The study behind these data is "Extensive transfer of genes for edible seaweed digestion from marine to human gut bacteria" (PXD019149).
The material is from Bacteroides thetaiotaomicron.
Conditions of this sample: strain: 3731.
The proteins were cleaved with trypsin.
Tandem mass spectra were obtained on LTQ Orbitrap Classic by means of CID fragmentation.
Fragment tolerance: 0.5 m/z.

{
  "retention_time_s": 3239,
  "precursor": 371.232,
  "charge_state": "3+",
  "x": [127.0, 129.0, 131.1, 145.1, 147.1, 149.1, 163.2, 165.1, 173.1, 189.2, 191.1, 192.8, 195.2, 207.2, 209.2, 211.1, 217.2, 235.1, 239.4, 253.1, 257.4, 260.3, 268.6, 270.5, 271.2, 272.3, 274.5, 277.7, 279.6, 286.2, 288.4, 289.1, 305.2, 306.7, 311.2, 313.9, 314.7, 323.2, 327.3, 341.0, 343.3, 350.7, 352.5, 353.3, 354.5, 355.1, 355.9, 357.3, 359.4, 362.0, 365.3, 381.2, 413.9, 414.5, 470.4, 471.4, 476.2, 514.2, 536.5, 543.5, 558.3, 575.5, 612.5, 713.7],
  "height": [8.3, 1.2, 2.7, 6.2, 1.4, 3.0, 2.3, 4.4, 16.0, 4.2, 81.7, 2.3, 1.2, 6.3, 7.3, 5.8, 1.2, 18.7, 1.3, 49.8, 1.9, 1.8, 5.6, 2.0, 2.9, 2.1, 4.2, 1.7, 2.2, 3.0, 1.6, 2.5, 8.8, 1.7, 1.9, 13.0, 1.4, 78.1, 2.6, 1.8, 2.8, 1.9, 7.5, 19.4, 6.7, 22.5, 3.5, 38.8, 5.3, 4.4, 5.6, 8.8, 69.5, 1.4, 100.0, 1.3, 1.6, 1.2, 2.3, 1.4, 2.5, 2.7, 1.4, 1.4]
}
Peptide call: GDILTLVKPR
Chance of being right: 85%
Alternative assignments: anything else, probability 15%
Molecular formula: C50H90N14O14
Calculated monoisotopic mass: 1110.6761 Da
Protein: Lamin tail domain-containing protein (BatF92_30390, A0A0N7I9S4)
Protein positions: 88-97
Protein's organism: Bacteroides thetaiotaomicron
Identified fragments: 470.4 -> y8(2+); 413.9 -> y7(2+); 357.3 -> y6(2+); 173.1 -> b2; 313.9 -> y8(3+); 381.2 -> b4-H2O; 145.1 -> a2; 286.2 -> b3